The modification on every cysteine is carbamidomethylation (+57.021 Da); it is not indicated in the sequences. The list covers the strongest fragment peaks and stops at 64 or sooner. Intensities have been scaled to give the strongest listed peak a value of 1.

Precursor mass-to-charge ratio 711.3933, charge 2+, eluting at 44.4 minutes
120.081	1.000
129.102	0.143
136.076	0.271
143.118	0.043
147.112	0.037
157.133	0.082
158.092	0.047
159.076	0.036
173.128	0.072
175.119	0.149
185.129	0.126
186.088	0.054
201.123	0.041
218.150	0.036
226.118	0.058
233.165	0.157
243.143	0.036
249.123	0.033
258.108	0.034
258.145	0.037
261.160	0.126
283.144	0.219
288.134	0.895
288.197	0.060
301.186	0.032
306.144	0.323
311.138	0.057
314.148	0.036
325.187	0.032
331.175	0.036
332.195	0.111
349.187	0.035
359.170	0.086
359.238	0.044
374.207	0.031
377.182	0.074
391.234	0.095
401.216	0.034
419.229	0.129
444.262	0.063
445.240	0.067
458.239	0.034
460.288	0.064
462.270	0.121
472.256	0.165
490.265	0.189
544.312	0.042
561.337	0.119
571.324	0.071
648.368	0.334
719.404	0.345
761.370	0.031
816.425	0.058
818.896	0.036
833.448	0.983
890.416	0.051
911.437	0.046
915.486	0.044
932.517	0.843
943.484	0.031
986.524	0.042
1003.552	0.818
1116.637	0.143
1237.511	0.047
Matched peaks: immonium F (120.081), y8 (833.448), b3-H2O (288.134), y9 (932.517), y10 (1003.552), y7 (719.404), y6 (648.368), b3 (306.144), b5 (490.265), b5-H2O (472.256), int FL-CO (233.165), y1 (175.119), y11 (1116.637), b4 (419.229), int LA (185.129), int FL (261.160), a5 (462.270), y5 (561.337), int FLA (332.195), a4 (391.234), int LA-CO (157.133), b6-H2O (571.324), y4 (460.288), y8-NH3 (816.425), int NA (186.088), y1-NH3 (158.092), y9-NH3 (915.486), y3 (359.238), y10-NH3 (986.524), y5-NH3 (544.312), b2 (159.076), b4-H2O (401.216), int TF (249.123)
Likeliest peptide: GTFLAVNASTTALR
Conf.: high
Could also be: -
Modifications: none; Chemical formula: C62H104N18O20; Calculated mass: 1420.7674 Da; Mass error: +3.2 ppm; Share of listed intensity explained: 80%; Bond coverage: 11 of 13; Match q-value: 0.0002; From protein: (S)-3-amino-2-methylpropionate transaminase (PSYICH_LOCUS11877, A0A9P0D638); Residues: 427-440; Neutral mass: 1420.772 Da

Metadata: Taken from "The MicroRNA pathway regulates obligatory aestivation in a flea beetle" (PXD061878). Species: Psylliodes chrysocephalus. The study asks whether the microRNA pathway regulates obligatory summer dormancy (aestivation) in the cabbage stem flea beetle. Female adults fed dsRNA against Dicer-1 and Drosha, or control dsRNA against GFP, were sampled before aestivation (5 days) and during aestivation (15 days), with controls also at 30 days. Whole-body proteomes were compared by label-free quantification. Experimental condition: material: whole body, adult females (pool of 4). Digestion of the proteins employed trypsin. Fragmentation by HCD; spectra measured on Q Exactive.